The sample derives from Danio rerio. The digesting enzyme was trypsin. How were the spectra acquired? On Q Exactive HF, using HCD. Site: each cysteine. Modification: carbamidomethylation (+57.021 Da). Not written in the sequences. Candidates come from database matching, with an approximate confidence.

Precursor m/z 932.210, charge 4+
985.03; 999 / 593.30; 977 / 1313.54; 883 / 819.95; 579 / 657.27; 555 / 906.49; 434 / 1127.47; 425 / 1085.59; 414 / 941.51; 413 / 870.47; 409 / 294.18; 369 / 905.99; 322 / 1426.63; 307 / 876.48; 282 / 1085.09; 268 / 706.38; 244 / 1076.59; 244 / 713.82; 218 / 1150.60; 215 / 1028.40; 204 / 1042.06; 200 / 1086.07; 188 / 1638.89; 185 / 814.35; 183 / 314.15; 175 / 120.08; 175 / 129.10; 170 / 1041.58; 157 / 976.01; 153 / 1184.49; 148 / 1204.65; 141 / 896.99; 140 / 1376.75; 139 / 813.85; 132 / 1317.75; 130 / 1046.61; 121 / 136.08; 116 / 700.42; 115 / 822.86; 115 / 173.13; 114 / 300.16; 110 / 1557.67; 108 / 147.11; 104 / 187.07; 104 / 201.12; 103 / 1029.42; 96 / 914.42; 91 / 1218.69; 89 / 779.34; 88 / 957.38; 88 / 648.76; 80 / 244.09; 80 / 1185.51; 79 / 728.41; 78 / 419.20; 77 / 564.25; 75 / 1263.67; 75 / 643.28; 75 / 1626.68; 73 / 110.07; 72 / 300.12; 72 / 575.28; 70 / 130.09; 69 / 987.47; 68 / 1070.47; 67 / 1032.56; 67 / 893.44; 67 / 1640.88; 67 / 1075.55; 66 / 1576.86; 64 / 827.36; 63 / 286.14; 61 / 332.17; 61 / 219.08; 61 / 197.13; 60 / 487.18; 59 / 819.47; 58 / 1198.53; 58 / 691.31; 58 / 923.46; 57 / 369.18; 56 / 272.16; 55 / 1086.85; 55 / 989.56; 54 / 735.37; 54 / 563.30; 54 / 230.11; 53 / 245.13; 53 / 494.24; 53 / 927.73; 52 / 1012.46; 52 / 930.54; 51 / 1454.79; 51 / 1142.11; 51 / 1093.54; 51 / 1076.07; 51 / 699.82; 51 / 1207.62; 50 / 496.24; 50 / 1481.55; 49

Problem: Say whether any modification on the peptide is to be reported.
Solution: No, nothing to report.

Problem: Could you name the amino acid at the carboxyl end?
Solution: Lysine, i.e. K.

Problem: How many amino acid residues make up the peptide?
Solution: Residues: 36.

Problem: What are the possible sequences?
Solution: DGANEGFHEAVGEIMSLSAATPSHLQSLGLLPSDFK
Match probability: 0.99
Other candidates: nothing close

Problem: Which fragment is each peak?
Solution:
985.03 y19(2+)
593.30 y5
1313.54 b13
819.95 y15(2+)
657.27 b13(2+)
906.49 y17(2+) 13C
1127.47 b11
1085.59 y21(2+) 13C
941.51 y18(2+)
870.47 y16(2+)
294.18 y2
905.99 y17(2+)
1426.63 b14
876.48 y8
1085.09 y21(2+)
706.38 y6
1076.59 y10
713.82 b14(2+)
1150.60 y22(2+)
1028.40 b10
1638.89 y15
814.35 b16-NH3(2+)
314.15 IMS-H2O internal
120.08 immonium F
129.10 y1-H2O
1041.58 y20(2+)
976.01 y19-H2O(2+)
1184.49 b12
1204.65 y11
896.99 y17-H2O(2+)
813.85 b16-H2O(2+)
1317.75 y12
822.86 b16(2+)
173.13 SL-CO internal
300.16 EAV internal
1557.67 b15
147.11 y1
187.07 EG internal
201.12 SL internal
779.34 b15(2+)
957.38 b9
648.76 b13-NH3(2+)
244.09 b3
419.20 MSLS internal
564.25 b11(2+)
1626.68 b16-H2O
110.07 immonium H
300.12 PSD internal
575.28 y5-H2O
130.09 y1-NH3
1032.56 y20-H2O(2+)
286.14 VGE internal
332.17 IMS internal
219.08 MS internal
487.18 b5
819.47 y7
272.16 LSA internal
989.56 y9
563.30 PSHLQ internal
230.11 SAA internal
245.13 IM internal
1454.79 y13
1142.11 y22-NH3(2+)
1076.07 y21-H2O(2+)
496.24 y4